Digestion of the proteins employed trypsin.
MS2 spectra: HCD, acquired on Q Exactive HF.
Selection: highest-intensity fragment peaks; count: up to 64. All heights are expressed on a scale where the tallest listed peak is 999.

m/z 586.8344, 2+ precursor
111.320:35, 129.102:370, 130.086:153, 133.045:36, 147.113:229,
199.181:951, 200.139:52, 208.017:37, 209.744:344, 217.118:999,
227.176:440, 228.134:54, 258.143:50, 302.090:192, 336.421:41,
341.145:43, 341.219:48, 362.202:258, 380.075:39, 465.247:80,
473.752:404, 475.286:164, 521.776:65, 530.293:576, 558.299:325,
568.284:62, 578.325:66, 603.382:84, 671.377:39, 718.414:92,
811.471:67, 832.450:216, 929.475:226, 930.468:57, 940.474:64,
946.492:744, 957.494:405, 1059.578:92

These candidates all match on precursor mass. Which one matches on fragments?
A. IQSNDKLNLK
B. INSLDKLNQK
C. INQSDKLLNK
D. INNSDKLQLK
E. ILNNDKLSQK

Answer E: ILNNDKLSQK.

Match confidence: near certain, 99%
Fragment annotation:
- y1-H2O, 129.102
- y1-NH3, 130.086
- y1, 147.113
- a2, 199.181
- LN-CO internal, 200.139
- b2, 227.176
- LN internal, 228.134
- y2-NH3, 258.143
- b3, 341.219
- y3, 362.202
- y8²⁺, 473.752
- y4, 475.286
- y9-NH3²⁺, 521.776
- y9²⁺, 530.293
- parent-NH3²⁺, 578.325
- y5, 603.382
- y6, 718.414
- b7, 811.471
- y7, 832.450
- y8-NH3, 929.475
- y8, 946.492
- y9, 1059.578